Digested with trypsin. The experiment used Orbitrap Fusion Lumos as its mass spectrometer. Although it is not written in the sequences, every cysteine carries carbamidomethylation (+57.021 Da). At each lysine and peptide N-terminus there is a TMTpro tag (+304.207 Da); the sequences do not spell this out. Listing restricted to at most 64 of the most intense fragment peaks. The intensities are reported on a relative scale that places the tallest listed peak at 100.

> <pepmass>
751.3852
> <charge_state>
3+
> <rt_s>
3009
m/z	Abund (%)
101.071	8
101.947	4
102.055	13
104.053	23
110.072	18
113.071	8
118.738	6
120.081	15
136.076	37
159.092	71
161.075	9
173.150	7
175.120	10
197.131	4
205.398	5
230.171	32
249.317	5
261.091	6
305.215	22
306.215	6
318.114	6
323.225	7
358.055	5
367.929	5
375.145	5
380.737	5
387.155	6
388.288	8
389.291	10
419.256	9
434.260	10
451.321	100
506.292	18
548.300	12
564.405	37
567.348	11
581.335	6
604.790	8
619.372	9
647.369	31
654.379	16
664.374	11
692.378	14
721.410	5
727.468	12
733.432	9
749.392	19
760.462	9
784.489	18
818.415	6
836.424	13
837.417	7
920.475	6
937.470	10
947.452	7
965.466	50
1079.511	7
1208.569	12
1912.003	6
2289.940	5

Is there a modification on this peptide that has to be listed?
Modifications to report: none.

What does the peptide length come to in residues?
Peptide length = 14 residues.

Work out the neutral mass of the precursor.
By the relation M = (m/z − 1.00728) × 3, M is 2251.134 Da.

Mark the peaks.
451.321 [y1], 564.405 [y2], 727.468 [y3], 784.489 [y4], 419.256 [b1], 506.292 [b2], 749.392 [b4], 836.424 [b5], 965.466 [b6], 1208.569 [b8], 818.415 [b5-H2O], 947.452 [b6-H2O], 664.374 [a3], 937.470 [a6], 261.091 [internal-ME], 318.114 [internal-GME], 102.055 [imm E], 104.053 [imm M], 136.076 [imm Y], 159.092 [imm W], 305.215 [intact tag]

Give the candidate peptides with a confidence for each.
NSWGSEWGMEGYIK, secure, 99%

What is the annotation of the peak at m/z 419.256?
m/z 419.256: b1, the first residue (N), charge 1+.

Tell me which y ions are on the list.
y1, y2, y3 and y4.